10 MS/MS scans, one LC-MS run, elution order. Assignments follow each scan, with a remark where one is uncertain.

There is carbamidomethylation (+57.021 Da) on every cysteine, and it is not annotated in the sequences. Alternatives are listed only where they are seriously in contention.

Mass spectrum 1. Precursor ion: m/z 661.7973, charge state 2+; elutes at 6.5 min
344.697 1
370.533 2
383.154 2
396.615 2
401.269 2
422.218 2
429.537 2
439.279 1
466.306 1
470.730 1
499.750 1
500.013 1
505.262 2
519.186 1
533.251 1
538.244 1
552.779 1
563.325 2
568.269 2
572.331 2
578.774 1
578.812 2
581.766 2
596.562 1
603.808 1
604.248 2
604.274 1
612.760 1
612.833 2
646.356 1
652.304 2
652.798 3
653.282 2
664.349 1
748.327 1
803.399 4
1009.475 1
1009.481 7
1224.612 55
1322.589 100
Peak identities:
- precursor, 1322.589
- y9-H3PO4, 1009.481
- y7, 803.399
- precursor-H2O²⁺, 652.798
- b4-H3PO4, 422.218
- precursor-NH3²⁺, 653.282
- y8²⁺, 470.730
Putative peptide: SKS(ph)HESQLGNR
ID confidence: uncertain
Not ruled out: S(ph)KSHESQLGNR (uncertain)

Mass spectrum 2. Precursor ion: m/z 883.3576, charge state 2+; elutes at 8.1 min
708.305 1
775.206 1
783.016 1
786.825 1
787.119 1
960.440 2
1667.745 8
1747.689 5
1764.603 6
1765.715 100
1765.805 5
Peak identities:
- precursor, 1765.715
- y9, 960.440
- b8-H3PO4, 708.305
Putative peptide: HGGVNSSS(ph)PNTGNQDSK
ID confidence: uncertain
Not ruled out: HGGVNSS(ph)SPNTGNQDSK (outside chance); HGGVNS(ph)SSPNTGNQDSK (outside chance)

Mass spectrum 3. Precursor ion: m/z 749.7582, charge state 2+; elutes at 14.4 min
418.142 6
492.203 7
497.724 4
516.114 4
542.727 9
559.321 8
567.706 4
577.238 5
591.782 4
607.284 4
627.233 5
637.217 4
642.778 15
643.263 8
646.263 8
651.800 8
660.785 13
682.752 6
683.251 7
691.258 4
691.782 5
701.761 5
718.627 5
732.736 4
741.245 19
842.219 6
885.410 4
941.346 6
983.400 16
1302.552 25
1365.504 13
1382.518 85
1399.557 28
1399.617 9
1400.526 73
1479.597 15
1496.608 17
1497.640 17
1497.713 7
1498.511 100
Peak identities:
- precursor, 1498.511
- precursor-NH3²⁺, 741.245
- y7, 983.400
- y8²⁺, 542.727
- y4, 559.321
- y7²⁺, 492.203
- b4-H3PO4, 418.142
- b7-H3PO4, 842.219
- y9-H3PO4²⁺, 577.238
- b4, 516.114
Putative peptide: CSS(ph)TPCS(ph)PMRR
ID confidence: uncertain
Not ruled out: CSST(ph)PCS(ph)PMRR (outside chance); CS(ph)STPCS(ph)PMRR (outside chance)

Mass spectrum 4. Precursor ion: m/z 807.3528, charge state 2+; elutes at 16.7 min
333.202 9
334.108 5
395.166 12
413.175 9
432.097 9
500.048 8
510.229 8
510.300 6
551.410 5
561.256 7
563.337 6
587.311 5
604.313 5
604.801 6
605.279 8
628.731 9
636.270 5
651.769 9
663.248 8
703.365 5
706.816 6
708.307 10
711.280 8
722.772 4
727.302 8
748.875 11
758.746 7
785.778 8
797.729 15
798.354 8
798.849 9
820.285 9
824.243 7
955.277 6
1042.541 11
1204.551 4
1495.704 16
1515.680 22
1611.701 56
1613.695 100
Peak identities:
- precursor, 1613.695
- b6-H2O, 395.166
- b6, 413.175
- precursor-NH3²⁺, 798.849
- precursor-H2O²⁺, 798.354
- b7, 510.229
- y14²⁺, 706.816
- y5, 563.337
- b9-H2O, 636.270
Putative peptide: SGGGPGPSGSET(ph)PPPPR
ID confidence: favoured
Not ruled out: SGGGPGPSGS(ph)ETPPPPR (outside chance); SGGGPGPS(ph)GSETPPPPR (outside chance)

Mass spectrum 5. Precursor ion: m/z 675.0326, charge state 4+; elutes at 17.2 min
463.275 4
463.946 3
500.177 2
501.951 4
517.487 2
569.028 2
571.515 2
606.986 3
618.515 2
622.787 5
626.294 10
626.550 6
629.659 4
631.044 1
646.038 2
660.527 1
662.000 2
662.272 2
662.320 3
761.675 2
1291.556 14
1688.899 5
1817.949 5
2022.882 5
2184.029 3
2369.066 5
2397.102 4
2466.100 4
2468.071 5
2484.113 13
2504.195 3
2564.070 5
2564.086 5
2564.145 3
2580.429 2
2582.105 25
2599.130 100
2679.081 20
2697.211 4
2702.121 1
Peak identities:
- y22, 2582.105
- y22²⁺, 1291.556
- y22-H3PO4, 2484.113
- y16, 1817.949
- y21, 2468.071
- y22-H2O, 2564.070
- y15, 1688.899
- y12³⁺, 463.275
- y17³⁺, 662.320
- b5-H3PO4, 500.177
Putative peptide: DNSNS(ph)DS(ph)EGEDRRPAGPPREPVR
ID confidence: uncertain
Not ruled out: DNS(ph)NSDS(ph)EGEDRRPAGPPREPVR (outside chance)

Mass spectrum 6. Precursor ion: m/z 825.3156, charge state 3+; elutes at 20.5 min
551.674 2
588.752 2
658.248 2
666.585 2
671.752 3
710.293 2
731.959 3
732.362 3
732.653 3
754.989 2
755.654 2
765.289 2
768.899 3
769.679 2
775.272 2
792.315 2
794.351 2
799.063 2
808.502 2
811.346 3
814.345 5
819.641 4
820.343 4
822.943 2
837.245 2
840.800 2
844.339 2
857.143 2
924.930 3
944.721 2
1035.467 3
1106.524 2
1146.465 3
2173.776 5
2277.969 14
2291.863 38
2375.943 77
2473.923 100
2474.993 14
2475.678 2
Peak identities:
- precursor, 2473.923
- precursor-NH3³⁺, 819.641
- y7, 732.362
- b8, 1035.467
Putative peptide: RIACEEEFS(ph)DS(ph)EEEGEGGRK
ID confidence: uncertain

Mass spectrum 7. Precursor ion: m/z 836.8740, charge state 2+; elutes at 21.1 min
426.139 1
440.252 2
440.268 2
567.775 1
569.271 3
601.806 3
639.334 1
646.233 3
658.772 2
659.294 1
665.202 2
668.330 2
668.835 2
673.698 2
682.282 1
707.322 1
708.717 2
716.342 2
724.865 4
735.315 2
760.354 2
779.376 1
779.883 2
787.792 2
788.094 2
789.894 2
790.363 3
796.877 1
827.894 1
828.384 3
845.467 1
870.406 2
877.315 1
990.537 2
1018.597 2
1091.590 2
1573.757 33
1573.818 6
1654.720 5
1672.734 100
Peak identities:
- precursor, 1672.734
- y12²⁺, 724.865
- y10-H2O²⁺, 601.806
- b6-H2O, 665.202
- y8, 990.537
- y12-NH3²⁺, 716.342
- y9, 1091.590
Putative peptide: S(ph)GNNETFTPNRVEK
ID confidence: uncertain

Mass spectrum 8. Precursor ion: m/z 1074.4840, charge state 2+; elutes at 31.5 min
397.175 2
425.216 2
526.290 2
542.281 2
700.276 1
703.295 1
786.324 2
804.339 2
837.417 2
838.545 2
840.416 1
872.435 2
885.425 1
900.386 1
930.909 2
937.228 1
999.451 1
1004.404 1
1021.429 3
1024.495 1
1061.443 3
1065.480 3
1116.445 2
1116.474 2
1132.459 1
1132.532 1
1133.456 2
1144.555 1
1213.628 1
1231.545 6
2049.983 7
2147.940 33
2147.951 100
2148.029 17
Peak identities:
- precursor, 2147.951
- y10, 1231.545
- precursor-H2O²⁺, 1065.480
- y3, 425.216
- y16²⁺, 930.909
- b8-H2O, 786.324
- y7, 837.417
- y9+i, 1133.456
- b8, 804.339
- b7, 703.295
- y8, 1004.404
- y9, 1132.459
- b11, 1144.555
Putative peptide: LSSGEDNTLVQS(ph)PTDVYSR
ID confidence: probable
Theoretical neutral mass: 2146.9420 Da | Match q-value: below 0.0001

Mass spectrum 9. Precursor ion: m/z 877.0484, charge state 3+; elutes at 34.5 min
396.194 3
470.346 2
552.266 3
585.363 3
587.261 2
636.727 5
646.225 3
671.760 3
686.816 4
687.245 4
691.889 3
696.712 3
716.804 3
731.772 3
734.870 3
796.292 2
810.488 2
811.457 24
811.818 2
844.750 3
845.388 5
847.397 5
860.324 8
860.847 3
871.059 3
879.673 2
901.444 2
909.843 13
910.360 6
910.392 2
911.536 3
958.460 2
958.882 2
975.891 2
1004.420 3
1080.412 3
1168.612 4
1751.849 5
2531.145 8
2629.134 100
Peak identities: no ion series assigned
Putative peptide: no reliable match

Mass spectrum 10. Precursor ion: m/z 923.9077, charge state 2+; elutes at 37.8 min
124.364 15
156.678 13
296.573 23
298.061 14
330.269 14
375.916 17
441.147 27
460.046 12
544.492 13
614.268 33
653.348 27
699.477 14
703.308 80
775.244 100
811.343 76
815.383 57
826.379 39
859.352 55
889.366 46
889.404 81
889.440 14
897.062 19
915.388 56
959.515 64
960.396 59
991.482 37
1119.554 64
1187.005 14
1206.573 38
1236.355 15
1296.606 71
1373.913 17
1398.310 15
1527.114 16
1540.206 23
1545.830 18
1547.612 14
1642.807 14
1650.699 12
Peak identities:
- b8, 889.404
- b6, 703.308
- y9-H3PO4, 959.515
- precursor-NH3²⁺, 915.388
- y7, 859.352
- y11-H3PO4, 1206.573
Putative peptide: NLLSDCSVVSTS(ph)LEDK
ID confidence: uncertain
Not ruled out: NLLSDCSVVS(ph)TSLEDK (outside chance); NLLSDCSVVST(ph)SLEDK (outside chance)

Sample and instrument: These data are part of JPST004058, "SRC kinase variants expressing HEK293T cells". This sample is of Homo sapiens origin. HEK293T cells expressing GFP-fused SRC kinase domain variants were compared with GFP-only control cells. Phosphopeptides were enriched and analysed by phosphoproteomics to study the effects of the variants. Enzyme: trypsin.